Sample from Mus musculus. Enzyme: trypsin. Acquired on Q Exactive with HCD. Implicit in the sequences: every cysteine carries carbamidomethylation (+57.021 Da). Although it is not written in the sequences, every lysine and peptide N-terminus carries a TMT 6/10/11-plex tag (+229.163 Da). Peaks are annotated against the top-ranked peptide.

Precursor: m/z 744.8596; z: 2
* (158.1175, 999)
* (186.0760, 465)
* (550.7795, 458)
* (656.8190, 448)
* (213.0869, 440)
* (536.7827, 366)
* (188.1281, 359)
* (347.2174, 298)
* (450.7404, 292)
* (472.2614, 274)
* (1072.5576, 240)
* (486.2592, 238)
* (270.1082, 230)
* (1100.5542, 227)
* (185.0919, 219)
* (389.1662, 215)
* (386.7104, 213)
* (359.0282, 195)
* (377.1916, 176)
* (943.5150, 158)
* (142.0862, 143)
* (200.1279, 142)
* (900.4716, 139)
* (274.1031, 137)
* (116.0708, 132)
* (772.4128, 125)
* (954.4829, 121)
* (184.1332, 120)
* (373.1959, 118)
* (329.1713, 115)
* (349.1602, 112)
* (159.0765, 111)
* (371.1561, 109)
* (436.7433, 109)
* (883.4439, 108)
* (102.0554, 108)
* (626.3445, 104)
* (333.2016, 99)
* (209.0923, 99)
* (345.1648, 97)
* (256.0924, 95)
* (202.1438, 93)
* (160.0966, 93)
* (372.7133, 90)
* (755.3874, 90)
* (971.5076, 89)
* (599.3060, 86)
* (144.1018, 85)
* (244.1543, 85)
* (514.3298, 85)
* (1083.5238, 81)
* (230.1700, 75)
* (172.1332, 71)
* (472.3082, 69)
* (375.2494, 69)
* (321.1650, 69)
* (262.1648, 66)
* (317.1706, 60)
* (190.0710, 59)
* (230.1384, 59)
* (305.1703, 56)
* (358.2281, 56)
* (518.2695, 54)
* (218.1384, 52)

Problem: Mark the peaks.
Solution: y1-H2O = 102.0554, y2-H2O = 159.0765, intact tag = 230.1700, int PDG = 270.1082, y3-H2O = 274.1031, b1 = 358.2281, y4-H2O = 371.1561, y4 = 389.1662, b5++ = 450.7404, b6++ = 486.2592, b2 = 514.3298, b7++ = 550.7795, b8++ = 599.3060, b3-NH3 = 626.3445, b9++ = 656.8190, b4-NH3 = 755.3874, b4 = 772.4128, b5-NH3 = 883.4439, b5 = 900.4716, a6 = 943.5150, b6-NH3 = 954.4829, b6 = 971.5076, a7 = 1072.5576, b7-NH3 = 1083.5238, b7 = 1100.5542

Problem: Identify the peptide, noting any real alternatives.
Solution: QREEQAEPDGT [0.99]

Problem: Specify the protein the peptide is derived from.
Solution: Myosin-2 (Myh2, G3UW82), residues 371 to 381 (not unique: other genes encoding it, 7).